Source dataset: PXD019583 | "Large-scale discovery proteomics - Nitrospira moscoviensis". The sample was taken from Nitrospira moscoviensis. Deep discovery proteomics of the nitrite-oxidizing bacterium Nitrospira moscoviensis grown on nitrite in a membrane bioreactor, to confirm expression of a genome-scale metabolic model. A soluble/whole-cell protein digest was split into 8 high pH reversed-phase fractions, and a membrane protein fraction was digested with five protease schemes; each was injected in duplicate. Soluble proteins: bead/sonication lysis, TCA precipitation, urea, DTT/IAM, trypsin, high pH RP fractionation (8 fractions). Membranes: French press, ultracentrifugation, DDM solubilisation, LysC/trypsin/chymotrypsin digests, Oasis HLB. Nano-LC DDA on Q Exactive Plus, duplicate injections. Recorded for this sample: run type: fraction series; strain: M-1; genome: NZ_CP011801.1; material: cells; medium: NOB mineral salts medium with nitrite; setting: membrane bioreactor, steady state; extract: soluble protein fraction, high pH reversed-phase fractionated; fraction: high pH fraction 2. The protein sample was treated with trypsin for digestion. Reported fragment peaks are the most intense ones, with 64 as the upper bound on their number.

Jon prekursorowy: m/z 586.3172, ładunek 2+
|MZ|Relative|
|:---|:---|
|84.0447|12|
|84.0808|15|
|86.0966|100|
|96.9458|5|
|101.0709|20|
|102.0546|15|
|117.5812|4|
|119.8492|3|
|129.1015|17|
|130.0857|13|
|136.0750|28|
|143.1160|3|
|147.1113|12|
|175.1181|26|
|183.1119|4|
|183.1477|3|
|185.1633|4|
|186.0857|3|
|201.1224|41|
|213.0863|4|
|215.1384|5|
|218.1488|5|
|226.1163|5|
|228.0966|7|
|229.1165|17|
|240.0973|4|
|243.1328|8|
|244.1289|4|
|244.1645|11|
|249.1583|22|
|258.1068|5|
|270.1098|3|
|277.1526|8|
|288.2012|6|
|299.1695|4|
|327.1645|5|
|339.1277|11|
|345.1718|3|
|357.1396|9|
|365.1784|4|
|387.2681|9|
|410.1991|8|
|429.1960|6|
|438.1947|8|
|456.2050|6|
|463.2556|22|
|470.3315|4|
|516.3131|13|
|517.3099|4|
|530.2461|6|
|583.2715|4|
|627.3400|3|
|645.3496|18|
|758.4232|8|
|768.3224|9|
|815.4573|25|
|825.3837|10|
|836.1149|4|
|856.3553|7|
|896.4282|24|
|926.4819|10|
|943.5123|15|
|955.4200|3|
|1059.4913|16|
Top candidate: VEQGLEEVIR
Conf.: firm, 99%
Modifications: none; Elemental formula: C50H86N14O18; Theoretical neutral mass: 1170.6245 Da; Error: -3.9 ppm; Matched intensity: 54%; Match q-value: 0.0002; Species: Nitrospira moscoviensis
Assignments: 84.0447 is Imm-E-H2O, 86.0966 is Imm-L/I, 101.0709 is Imm-Q, 102.0546 is Imm-E, 175.1181 is y1, 186.0857 is internal-QG, 201.1224 is a2, 215.1384 is internal-LE-CO, 229.1165 is b2, 240.0973 is internal-EQ-H2O, 243.1328 is internal-LE, 258.1068 is internal-EQ, 288.2012 is y2, 299.1695 is internal-QGL, 387.2681 is y3, 429.1960 is internal-GLEE, 463.2556 is y8-H2O++, 516.3131 is y4, 627.3400 is y5-H2O, 645.3496 is y5, 815.4573 is y7, 926.4819 is y8-NH3, 943.5123 is y8